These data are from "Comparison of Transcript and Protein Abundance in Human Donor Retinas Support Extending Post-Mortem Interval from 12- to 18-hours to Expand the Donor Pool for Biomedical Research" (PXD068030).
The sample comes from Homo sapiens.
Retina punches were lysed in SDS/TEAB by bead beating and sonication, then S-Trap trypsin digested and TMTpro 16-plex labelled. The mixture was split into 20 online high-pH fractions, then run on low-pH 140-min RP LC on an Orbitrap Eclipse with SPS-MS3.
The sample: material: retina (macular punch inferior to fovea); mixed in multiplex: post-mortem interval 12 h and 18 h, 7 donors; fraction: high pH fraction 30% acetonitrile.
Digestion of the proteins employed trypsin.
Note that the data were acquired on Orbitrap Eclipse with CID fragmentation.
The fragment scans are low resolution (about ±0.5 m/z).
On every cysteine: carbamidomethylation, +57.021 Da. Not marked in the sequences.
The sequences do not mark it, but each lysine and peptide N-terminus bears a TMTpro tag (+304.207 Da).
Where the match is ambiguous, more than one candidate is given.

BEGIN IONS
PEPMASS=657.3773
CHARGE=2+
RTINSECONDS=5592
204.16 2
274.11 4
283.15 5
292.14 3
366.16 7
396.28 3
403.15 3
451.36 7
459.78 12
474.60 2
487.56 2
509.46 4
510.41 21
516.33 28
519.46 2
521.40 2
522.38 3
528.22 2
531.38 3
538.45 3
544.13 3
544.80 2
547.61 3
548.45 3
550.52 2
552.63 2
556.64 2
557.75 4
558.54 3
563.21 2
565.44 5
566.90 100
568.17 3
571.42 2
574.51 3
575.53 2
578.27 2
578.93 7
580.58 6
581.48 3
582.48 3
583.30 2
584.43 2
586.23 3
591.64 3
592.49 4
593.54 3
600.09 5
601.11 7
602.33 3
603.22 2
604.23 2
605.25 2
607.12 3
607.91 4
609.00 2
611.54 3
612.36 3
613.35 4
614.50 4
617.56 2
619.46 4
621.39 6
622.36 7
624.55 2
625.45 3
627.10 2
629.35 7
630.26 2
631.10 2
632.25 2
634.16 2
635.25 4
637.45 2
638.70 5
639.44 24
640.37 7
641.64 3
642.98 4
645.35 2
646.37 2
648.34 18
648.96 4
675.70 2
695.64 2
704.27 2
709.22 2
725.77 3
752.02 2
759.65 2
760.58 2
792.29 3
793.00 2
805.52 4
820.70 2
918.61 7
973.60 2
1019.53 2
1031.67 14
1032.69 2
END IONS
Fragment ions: y2 283.15; y3 396.28; y5 622.36; b4 805.52; b5 918.61; b6 1031.67; parent-H2O^2 648.34; b6 isotope 1032.69
Match: NCLLLLTY
Posterior probability: 75%
Other contenders: other (prob. 25%)
Neutral mass: 1312.740 Da